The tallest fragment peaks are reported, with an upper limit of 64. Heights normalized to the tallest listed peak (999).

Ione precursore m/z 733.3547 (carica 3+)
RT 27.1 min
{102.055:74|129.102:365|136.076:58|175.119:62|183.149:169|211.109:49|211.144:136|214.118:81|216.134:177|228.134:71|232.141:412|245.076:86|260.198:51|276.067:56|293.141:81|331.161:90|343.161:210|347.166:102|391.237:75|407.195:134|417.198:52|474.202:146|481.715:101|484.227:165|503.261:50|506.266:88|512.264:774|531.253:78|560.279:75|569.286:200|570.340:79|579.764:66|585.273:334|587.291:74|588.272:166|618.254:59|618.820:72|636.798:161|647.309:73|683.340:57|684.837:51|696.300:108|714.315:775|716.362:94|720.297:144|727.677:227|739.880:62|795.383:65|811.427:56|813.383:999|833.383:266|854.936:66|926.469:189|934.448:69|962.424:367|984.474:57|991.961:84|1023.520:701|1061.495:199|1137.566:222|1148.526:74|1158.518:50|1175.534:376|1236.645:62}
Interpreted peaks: y1 175.119, y2 232.141, y3 347.166, y4 484.227, y5 585.273, y5^2 293.141, y6 714.315, y7 813.383, y7^2 407.195, y8 926.469, y9 1023.520, y9^2 512.264, y10 1137.566, y10^2 569.286, y11^2 618.820, y12^2 683.340, y13^2 739.880, y16^2 934.448, y17^2 991.961, b2 216.134, b3 331.161, b6 720.297, b7 833.383, b7^2 417.198, b8 962.424, b8^2 481.715, b9 1061.495, b9^2 531.253, b10 1175.534, b10^2 588.272, b11^2 636.798, y6-H2O 696.300, y9-H2O^2 503.261, y10-H2O^2 560.279, b10-NH3 1158.518, p-NH3^3 727.677, int PL-CO 183.149, int PL 211.144, int VN 214.118, int DC[+57.0215] 276.067, int EVN 343.161, E immonium 102.055
Possible identities:
  SKDC[+57.0215]TQIEVNPLVETHDGR	99%
Modified residues: carbamidomethylation on C4 | Formula: C90H148N28O34S | Matched intensity: 83% | Protein match: Succinate--CoA ligase [ADP-forming] subunit beta, mitochondrial (BN1205_093800, A0A0F7V455) | Position in protein: 278-296 | Protein's organism: Toxoplasma gondii | Precursor neutral mass: 2197.042 Da | Order taken from the database: S1-K2, C4-Q6

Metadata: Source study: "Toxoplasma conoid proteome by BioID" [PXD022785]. The sample comes from Toxoplasma gondii RH. The study sought to identify conoid-associated proteins in Toxoplasma gondii tachyzoites by proximity biotinylation (BioID). Three apical bait proteins (SAS6L, RNG2, MORN3) were fused to the biotin ligase BirA*, and streptavidin-enriched proteins were compared with those from the untagged parental line by label-free spectral counting. The digesting enzyme was trypsin. Spectra from Q Exactive.